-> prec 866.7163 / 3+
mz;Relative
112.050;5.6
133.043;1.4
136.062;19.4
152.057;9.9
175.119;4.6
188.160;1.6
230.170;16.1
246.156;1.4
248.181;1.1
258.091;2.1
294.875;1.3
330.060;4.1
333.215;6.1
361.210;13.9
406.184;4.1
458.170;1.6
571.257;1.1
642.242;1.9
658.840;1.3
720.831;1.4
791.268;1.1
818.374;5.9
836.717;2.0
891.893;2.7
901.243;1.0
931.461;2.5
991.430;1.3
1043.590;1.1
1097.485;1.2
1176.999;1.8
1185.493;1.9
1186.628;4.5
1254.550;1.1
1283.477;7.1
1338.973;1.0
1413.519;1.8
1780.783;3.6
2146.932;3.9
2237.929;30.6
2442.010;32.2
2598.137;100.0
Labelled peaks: 175.12 y1 +R, 246.16 y2 +A, 406.18 y3 +C[Carbamidomethyl], 1283.48 y11, 642.24 y11(2+), 1780.78 y15, 2237.93 y19, 361.21 b1 +[TMT6plex]-M, 818.37 b5, 931.46 b6 +L, 1186.63 b8 +VR, 1177.00 b18(2+), 333.22 a1, 2598.14 precursor, 458.17 int(PC[Carbamidomethyl]AE), 571.26 int(PC[Carbamidomethyl]AEL), 133.04 Imm-C(cam), 230.17 tag ion
Sequence: [TMT6plex]-MPC[Carbamidomethyl]AELVREPGC[Carbamidomethyl]GC[Carbamidomethyl]C[Carbamidomethyl]SVC[Carbamidomethyl]AR
Assignment confidence: fairly high, 90%
PTMs: a TMT 6/10/11-plex tag on the N-terminus, carbamidomethylation on C3, carbamidomethylation on C12, carbamidomethylation on C14, carbamidomethylation on C15 and carbamidomethylation on C18; Molecular formula: C99[13C]4H173N32[15N]O33S6; Calculated mass: 2597.1302 Da; Mass error: -1.2 ppm; Backbone bonds with an ion: 8 of 19; Source protein: Insulin-like growth factor-binding protein 2 (IGFBP2, P18065); Observed mass: 2597.127 Da

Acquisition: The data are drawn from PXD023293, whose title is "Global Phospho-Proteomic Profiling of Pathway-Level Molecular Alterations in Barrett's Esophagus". The specimen is from Homo sapiens. Sample details: material: esophageal biopsy; multiplexed: Barrett's esophagus, paired adjacent normal and non-Barrett's control biopsies. Digestion enzyme: trypsin. MS used: Q Exactive HF-X. The peak lists were processed by MaxQuant, which moves fragments of known charge to their 1+ m/z.